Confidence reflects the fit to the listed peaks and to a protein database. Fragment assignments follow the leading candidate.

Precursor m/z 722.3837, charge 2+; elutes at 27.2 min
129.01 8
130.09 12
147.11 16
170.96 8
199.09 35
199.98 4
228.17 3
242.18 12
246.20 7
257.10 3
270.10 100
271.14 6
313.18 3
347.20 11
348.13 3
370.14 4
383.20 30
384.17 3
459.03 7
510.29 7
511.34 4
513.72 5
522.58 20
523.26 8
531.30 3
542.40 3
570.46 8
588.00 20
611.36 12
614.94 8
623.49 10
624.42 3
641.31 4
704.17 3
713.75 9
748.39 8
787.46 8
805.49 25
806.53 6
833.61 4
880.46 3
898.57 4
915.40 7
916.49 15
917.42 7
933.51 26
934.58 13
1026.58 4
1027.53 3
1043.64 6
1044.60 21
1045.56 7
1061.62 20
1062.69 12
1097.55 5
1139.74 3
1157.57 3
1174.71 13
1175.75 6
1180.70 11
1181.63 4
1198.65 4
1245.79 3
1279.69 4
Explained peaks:
mz,ion
147.11,y1 +K
246.20,y2 +V
347.20,y3 +T
510.29,y4 +Y
611.36,y5 +T
748.39,y6 +H
805.49,y7 +G
933.51,y8 +Q
1061.62,y9 +Q
531.30,y9(2+)
1174.71,y10 +L
588.00,y10(2+)
1245.79,y11 +A
623.49,y11(2+)
199.09,b2 +[Formyl]-GL
270.10,b3 +A
383.20,b4 +L
511.34,b5 +Q
1097.55,b10
1198.65,b11 +T
129.01,y1-H2O
130.09,y1-NH3
228.17,y2-H2O
787.46,y7-H2O
915.40,y8-H2O
1043.64,y9-H2O
1044.60,y9-NH3
1157.57,y10-NH3
1180.70,b11-H2O
1279.69,b12-H2O
242.18,a3
916.49,b9-H2O or y8-NH3
384.17,b4+i
806.53,y7+i
1045.56,y9-NH3+i
1062.69,y9+i
1175.75,y10+i
Assignment: [Formyl]-GLALQQGHTYTVK [0.90]
Molecular formula: C64H102N18O20
Theoretical neutral mass: 1442.7518 Da
Error: +0.7 ppm
Bonds covered: 11 of 12
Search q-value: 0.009
Protein's organism: Ruminiclostridium cellulolyticum
Observed mass: 1442.753 Da
Residues whose order the peaks leave open: G1-L2

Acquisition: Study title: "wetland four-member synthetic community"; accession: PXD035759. Experimental condition: organism: Ruminiclostridium cellulolyticum + Desulfovibrio vulgaris + Methanospirillum hungatei + Methanosaeta concilii; strain: H10 + Hildenborough + JF-1 + GP6; material: cells (quad-culture cell pellet); medium: modified VM medium with 10 g/L cellulose. Proteins were proteolysed with trypsin. The instrument was LTQ Orbitrap Elite, and the fragmentation method was HCD. MS2 resolution: low (0.5 m/z tolerance).